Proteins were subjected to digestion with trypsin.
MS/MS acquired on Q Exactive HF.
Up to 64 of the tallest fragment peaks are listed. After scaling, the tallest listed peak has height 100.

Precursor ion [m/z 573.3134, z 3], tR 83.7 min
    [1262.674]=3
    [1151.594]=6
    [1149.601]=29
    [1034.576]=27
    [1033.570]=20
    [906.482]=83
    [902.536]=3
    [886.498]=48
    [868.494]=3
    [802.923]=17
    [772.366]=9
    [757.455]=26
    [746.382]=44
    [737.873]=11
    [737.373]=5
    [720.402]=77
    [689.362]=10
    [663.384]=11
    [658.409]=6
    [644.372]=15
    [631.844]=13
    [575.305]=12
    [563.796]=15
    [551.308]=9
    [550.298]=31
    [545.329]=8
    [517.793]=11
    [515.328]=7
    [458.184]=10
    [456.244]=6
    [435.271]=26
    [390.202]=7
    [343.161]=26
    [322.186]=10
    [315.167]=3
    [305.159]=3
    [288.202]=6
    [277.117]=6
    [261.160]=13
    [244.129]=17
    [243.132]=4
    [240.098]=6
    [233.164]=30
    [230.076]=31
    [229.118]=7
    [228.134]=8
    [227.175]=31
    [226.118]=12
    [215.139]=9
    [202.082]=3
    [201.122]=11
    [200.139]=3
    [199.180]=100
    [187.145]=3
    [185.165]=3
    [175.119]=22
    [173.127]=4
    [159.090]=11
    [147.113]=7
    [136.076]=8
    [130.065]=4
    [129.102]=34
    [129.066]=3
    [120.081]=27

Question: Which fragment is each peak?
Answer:
  175.119 y1 +R
  322.186 y2 +F
  435.271 y3 +I
  550.298 y4 +D
  663.384 y5 +I
  720.402 y6 +G
  906.482 y7 +W
  1034.576 y8 +K
  517.793 y8++
  1149.601 y9 +D
  575.305 y9++
  631.844 y10++ +I
  689.362 y11++ +D
  746.382 y12++ +N
  802.923 y13++ +L
  227.175 b2 +LL
  456.244 b4 +ND
  305.159 y2-NH3
  737.373 y12-H2O++
  737.873 y12-NH3++
  199.180 a2
  200.139 int. LN-CO
  201.122 int. DI-CO
  202.082 int. ND-CO
  228.134 int. LN
  229.118 int. DI
  230.076 int. ND
  233.164 int. IF-CO
  244.129 int. DK
  261.160 int. IF
  343.161 int. LND
  458.184 int. NDID
  120.081 Imm-F
  159.090 Imm-W

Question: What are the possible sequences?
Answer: LLNDIDKWGIDIFR
ID confidence: very high